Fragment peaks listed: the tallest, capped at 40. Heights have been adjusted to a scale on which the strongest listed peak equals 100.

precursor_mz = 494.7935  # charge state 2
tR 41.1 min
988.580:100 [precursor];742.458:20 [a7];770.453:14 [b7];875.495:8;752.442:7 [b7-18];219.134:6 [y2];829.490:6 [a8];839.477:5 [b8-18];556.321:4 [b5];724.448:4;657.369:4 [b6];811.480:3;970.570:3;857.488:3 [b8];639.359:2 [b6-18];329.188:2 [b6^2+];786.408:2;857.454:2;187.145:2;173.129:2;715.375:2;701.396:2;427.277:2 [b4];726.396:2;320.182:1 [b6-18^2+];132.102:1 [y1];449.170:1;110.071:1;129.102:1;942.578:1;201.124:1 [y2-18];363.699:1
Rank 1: RAAKETISL
Reliability: 0.99
Runners-up: none close
Formula: C42H77N13O14; Mass error: +1.2 ppm; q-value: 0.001; Organism: Homo sapiens

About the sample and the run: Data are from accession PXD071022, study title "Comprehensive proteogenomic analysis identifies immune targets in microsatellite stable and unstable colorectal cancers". The specimen is from Homo sapiens. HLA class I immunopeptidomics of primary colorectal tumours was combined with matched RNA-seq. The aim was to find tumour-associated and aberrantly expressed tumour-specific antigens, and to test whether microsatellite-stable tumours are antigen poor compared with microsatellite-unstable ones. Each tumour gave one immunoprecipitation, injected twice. Experimental condition: material: primary tumor tissue (colon); clinical group: mucinous adenocarcinoma; extract: HLA class I peptides (W6/32 immunoprecipitation). Keep in mind that nobody digested this sample with a protease before measuring it. What were the spectra measured on? Orbitrap Ascend.